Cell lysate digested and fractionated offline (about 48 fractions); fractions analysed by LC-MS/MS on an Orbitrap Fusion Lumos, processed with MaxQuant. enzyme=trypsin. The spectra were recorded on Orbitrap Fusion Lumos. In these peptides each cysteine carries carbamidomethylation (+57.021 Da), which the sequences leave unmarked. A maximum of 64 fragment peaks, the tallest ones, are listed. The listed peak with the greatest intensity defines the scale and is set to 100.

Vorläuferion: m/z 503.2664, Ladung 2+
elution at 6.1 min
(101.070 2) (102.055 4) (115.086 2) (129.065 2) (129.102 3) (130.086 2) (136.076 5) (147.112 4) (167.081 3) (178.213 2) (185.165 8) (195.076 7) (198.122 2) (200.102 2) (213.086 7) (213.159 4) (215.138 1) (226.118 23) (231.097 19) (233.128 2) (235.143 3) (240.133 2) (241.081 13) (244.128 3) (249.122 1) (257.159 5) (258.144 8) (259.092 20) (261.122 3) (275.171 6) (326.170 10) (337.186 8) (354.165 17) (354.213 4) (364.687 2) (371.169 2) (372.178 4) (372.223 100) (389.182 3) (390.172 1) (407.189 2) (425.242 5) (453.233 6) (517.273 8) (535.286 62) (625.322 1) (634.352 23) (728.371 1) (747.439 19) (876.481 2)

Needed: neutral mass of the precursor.
1004.518 Da [(m/z − 1.00728) × 2].

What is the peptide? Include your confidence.
EEIVYPQK
Confidence: confident, 99%

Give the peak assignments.
- y1, 147.112
- y2, 275.171
- y3, 372.223
- y4, 535.286
- y5, 634.352
- y6, 747.439
- y7, 876.481
- b2, 259.092
- b3, 372.178
- y1-H2O, 129.102
- y1-NH3, 130.086
- y2-H2O, 257.159
- y2-NH3, 258.144
- y3-H2O, 354.213
- y4-H2O, 517.273
- b2-H2O, 241.081
- b3-H2O, 354.165
- b4-H2O, 453.233
- a1, 102.055
- a2, 231.097
- int(IV-CO), 185.165
- int(PQ-CO), 198.122
- int(IV), 213.159
- int(PQ), 226.118
- int(YP-CO), 233.128
- int(YP), 261.122
- int(YPQ), 389.182
- imm. Q, 101.070
- imm. Y, 136.076